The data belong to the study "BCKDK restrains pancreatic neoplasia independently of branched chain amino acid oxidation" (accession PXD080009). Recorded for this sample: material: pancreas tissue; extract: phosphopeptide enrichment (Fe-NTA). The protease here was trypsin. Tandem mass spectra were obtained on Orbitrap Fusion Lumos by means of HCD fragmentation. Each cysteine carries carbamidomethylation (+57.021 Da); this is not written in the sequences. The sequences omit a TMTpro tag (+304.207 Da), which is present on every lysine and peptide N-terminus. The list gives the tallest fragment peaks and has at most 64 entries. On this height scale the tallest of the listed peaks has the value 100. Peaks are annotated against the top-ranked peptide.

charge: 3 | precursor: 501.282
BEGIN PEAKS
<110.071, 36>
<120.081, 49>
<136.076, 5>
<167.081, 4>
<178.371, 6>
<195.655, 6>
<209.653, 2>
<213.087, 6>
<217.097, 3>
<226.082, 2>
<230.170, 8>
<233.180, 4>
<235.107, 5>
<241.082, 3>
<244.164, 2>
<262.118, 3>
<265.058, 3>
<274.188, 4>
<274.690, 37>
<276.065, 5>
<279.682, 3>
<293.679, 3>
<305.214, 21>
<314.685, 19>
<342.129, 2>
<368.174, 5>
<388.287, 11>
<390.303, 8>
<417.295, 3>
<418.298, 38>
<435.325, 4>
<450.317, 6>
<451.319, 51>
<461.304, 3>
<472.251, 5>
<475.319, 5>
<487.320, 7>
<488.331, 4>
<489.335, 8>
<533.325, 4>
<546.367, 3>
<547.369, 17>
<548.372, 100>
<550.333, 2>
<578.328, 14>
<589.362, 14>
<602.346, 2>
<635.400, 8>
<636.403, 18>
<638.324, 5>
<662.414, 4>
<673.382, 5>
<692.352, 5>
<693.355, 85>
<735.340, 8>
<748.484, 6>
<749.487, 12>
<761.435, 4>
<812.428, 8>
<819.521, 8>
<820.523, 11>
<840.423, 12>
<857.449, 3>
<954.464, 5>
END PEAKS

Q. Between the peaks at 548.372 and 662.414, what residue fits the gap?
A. Taking the difference yields 114.042, in agreement with asparagine (N), residue mass 114.043.

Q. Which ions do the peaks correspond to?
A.
- y1, 451.319
- y2, 548.372
- y2(2+), 274.690
- y3, 662.414
- b1, 418.298
- b2, 578.328
- b3, 693.355
- b4, 840.423
- b5, 954.464
- a1, 390.303
- a2, 550.333
- a4, 812.428
- int FN, 262.118
- int CD, 276.065
- imm. F, 120.081
- cleaved tag, 305.214

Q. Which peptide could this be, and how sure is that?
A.
1. LCDFNPK: 0.99

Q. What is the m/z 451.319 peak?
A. m/z 451.319 = y1; the last residue (K), charge 1+.

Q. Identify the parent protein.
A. Clathrin light chain A (Clta, O08585), residues 204 to 210; number of other genes with the same peptide: 1.